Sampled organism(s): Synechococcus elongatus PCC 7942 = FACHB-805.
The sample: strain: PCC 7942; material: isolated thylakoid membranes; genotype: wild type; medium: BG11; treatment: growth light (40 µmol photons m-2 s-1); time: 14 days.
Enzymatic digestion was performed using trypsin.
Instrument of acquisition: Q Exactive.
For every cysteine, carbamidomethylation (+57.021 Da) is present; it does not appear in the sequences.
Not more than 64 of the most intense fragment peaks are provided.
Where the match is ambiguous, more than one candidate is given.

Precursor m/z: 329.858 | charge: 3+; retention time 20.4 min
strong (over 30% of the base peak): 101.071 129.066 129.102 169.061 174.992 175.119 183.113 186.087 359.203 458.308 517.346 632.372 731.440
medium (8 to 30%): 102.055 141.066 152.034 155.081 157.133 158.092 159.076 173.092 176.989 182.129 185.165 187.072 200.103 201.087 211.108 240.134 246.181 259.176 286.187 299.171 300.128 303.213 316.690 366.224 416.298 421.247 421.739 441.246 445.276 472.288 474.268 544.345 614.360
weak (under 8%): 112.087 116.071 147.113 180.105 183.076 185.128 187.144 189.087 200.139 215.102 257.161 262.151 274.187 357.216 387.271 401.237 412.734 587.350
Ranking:
1. AGQVDTLKR 99%
Modifications: none
Molecular formula: C41H74N14O14
Calculated monoisotopic mass: 986.5509 Da
Cleavages seen: 7 of 8
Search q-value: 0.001
Source protein: Membrane-associated 30 kD protein-like (Synpcc7942_0794, Q31Q43)
Position in protein: 112-120
Organism: Synechococcus elongatus
Precursor neutral mass: 986.552 Da
Termini: one end was not made by the enzyme
Order not fixed by the main ion series: A1-G2
Marked peaks: 101.071 (a2+), 112.087 (Imm-R-NH3), 129.066 (b2+), 158.092 (y1-NH3+), 175.119 (y1+), 186.087 (internal GQ), 200.139 (y3-NH3++), 215.102 (internal VD), 259.176 (y4++), 286.187 (y2-NH3+), 303.213 (y2+), 316.690 (y5++), 357.216 (y6-H2O++), 366.224 (y6++), 416.298 (y3+), 421.247 (y7-H2O++), 421.739 (y7-NH3++), 517.346 (y4+), 614.360 (y5-H2O+), 632.372 (y5+), 731.440 (y6+)